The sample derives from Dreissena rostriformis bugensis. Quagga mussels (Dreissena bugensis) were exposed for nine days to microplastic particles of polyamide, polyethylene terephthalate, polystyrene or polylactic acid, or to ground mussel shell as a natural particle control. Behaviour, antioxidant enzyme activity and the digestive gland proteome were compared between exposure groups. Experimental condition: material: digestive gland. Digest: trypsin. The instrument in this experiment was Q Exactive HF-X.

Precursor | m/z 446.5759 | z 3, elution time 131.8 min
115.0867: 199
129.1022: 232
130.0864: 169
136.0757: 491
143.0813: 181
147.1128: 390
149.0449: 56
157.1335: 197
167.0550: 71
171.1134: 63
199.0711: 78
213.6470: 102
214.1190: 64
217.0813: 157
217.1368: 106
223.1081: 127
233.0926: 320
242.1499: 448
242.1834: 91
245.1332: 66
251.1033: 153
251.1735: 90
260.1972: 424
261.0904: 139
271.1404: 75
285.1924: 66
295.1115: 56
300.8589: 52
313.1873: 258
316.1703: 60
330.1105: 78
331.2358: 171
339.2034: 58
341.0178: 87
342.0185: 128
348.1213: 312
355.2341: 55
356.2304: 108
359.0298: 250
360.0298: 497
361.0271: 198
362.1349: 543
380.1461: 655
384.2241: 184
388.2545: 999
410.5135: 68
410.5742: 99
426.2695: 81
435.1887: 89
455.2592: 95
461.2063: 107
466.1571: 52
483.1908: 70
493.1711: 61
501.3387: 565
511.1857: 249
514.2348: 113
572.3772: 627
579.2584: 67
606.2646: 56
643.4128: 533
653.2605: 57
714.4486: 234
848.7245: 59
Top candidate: YSEMIAAALGALK [99%]
Chemical formula: C60H100N14O18S; Precursor mass error: -0.2 ppm; Matched intensity: 76%; Bond coverage: 11 of 12; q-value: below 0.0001; Observed mass: 1336.706 Da; Residues the ladder does not order: Y1-S2
Fragment annotation: AA-CO internal 115.0867, y1-H2O 129.1022, y1-NH3 130.0864, Y immonium 136.0757, AA internal 143.0813, y1 147.1128, LG internal 171.1134, SE-H2O internal 199.0711, AAA internal 214.1190, SE internal 217.0813, MI-CO internal 217.1368, a2 223.1081, b2-H2O 233.0926, ALG internal 242.1499, MI internal 245.1332, b2 251.1033, y5++ 251.1735, y2 260.1972, EM internal 261.0904, AALG internal 313.1873, MIA internal 316.1703, SEM-H2O internal 330.1105, y3 331.2358, SEM internal 348.1213, LGAL internal 355.2341, b3-H2O 362.1349, b3 380.1461, y4 388.2545, SEMI internal 461.2063, a4 483.1908, b4-H2O 493.1711, y5 501.3387, b4 511.1857, y6 572.3772, b5-H2O 606.2646, y7 643.4128, y8 714.4486